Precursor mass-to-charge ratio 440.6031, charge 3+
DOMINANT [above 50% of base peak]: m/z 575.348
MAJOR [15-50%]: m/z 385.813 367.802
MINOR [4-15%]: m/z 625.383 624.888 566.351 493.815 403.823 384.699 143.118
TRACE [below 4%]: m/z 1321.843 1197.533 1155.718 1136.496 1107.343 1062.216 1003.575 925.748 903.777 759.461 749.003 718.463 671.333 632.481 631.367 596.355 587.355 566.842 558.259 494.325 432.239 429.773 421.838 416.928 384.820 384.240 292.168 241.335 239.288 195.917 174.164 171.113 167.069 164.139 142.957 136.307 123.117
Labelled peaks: a_2 (143.118), b_2 (171.113), internal YK (292.168), y_7(2+) (429.773), y_8(2+) (493.815), y_9-H2O(2+) (566.351), y_9-NH3(2+) (566.842), y_9(2+) (575.348), b_10(2+) (587.355), y_10(2+) (624.888), y_5 (631.367), y_6 (759.461)
Best hit: AVYKVKEELLK (confident, 99%)
Molecular formula: C62H106N14O17; Monoisotopic mass: 1318.7860 Da; Precursor mass error: +1.1 ppm; Share of listed intensity explained: 53%; Source protein: Activating transcription factor 7-interacting protein 1 (ATF7IP, Q6VMQ6); Position in protein: 28-38; Taxon: Homo sapiens; Observed mass: 1318.787 Da

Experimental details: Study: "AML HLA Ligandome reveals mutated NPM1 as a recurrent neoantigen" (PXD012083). The sample was taken from Homo sapiens. Conditions of this sample: material: peripheral blood mononuclear cells; clinical group: acute myeloid leukemia; extract: HLA-bound peptides (immunoprecipitation). These are peptides measured without any protease digest. How were the ions fragmented? By CID.